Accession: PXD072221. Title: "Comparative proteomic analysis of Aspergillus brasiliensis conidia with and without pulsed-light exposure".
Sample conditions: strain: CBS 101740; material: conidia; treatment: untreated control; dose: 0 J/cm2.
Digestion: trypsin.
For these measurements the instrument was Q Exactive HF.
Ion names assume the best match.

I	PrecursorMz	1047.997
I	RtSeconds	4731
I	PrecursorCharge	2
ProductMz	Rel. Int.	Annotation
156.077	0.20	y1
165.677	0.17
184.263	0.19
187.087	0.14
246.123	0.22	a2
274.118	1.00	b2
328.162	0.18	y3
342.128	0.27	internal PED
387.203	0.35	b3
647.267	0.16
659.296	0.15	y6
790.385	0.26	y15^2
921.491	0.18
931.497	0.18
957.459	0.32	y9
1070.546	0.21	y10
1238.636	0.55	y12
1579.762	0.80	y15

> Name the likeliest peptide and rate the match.
1. SWLEPEDPALANITETTAH: 99%

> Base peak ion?
The peak at m/z 274.118 comes from b2, that is, the first 2 residues (SW), charge 1+.

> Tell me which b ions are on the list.
b2 and b3.

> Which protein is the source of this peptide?
Nephrocystin 3-like N-terminal domain-containing protein (ASPBRDRAFT_211648, A0A1L9U3L0), residues 272 to 290.